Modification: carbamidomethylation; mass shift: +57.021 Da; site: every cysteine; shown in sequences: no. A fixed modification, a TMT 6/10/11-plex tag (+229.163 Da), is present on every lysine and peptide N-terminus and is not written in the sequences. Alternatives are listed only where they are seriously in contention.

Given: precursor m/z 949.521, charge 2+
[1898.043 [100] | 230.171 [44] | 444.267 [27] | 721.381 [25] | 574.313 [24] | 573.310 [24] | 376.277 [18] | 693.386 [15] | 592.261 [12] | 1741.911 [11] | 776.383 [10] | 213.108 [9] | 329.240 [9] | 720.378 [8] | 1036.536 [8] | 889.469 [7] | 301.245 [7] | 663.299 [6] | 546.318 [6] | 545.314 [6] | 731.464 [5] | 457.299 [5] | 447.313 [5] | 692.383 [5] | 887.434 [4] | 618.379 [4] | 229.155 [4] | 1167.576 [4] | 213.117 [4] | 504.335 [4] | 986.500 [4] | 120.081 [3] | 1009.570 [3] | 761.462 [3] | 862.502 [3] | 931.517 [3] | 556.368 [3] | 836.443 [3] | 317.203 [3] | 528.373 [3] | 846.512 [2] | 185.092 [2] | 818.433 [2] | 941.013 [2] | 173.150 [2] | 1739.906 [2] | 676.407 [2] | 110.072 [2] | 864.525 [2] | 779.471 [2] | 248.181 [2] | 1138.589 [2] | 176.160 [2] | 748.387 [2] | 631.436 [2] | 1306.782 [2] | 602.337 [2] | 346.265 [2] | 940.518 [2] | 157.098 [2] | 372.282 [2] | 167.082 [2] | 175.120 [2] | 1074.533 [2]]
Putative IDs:
  SCDALLFMLNQK - near certain
Formula: C78[13C]8H142N18[15N]2O23S2
Calculated mass: 1897.0207 Da
Matched intensity: 49%
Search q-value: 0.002
Source protein: Plasmalemma vesicle-associated protein (PLVAP, Q9BX97)
Protein positions: 153-164
Organism: Homo sapiens
Precursor neutral mass: 1897.027 Da
Order not fixed by the main ion series: C2-D3
Marked peaks: {"120.08": "Imm-F", "230.17": "intact tag", "317.20": "b1", "376.28": "y1", "504.34": "y2", "592.26": "b3", "618.38": "y3", "663.30": "b4", "731.46": "y4", "748.39": "a5", "776.38": "b5", "862.50": "y5", "889.47": "b6", "940.52": "precursor-H2O++", "941.01": "precursor-NH3++", "1009.57": "y6", "1036.54": "b7", "1167.58": "b8", "1306.78": "y9", "1898.04": "precursor"}

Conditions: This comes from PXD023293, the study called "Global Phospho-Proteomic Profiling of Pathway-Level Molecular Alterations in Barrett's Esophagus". Taxonomy: Homo sapiens. Experimental condition: material: esophageal biopsy; multiplexed: Barrett's esophagus, paired adjacent normal and non-Barrett's control biopsies. Digestion protease: trypsin. The spectra were recorded on Q Exactive HF-X. Processing: isotope clusters collapsed and converted to charge 1; other peaks left as measured.